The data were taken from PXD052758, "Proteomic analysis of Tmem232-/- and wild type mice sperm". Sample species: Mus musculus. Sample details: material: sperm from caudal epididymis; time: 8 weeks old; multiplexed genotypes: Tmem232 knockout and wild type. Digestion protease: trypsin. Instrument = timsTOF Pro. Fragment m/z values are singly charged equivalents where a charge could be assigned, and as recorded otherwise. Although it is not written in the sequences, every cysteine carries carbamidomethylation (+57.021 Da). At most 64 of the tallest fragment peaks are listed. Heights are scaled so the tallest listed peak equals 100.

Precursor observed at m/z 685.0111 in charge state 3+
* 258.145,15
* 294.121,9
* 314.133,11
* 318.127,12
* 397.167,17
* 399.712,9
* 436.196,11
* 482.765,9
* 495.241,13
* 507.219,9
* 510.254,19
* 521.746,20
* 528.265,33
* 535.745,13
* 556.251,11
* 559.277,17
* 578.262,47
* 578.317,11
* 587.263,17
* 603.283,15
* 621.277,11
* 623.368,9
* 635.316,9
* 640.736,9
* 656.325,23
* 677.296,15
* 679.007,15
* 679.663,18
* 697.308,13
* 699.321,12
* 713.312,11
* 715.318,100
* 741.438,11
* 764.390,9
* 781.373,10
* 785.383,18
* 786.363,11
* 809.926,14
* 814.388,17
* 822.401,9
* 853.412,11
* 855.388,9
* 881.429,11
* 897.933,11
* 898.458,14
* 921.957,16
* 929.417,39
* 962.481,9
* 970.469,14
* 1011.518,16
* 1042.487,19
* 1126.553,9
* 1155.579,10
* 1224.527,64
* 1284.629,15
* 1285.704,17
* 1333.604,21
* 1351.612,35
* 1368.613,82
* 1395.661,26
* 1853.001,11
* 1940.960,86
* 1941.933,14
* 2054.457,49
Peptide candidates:
* LPTDTLQELLDVHAACEK, tentative
* LPTDTIQELLDVHAACEK, tentative
Explained peaks for the leading candidate:
258.145: y2-H2O
314.133: int. PTD
318.127: int. TDT
507.219: y4
510.254: b5-H2O
521.746: y9++
528.265: b5
578.262: y5
656.325: int. PTDTLQ
679.007: prec-H2O+++
697.308: y6-H2O
715.318: y6
814.388: y7
881.429: b8-NH3
898.458: b8
921.957: y16++
929.417: y8
970.469: y17++
1011.518: b9
1042.487: y9
1155.579: y10
1284.629: y11
1395.661: y12-NH3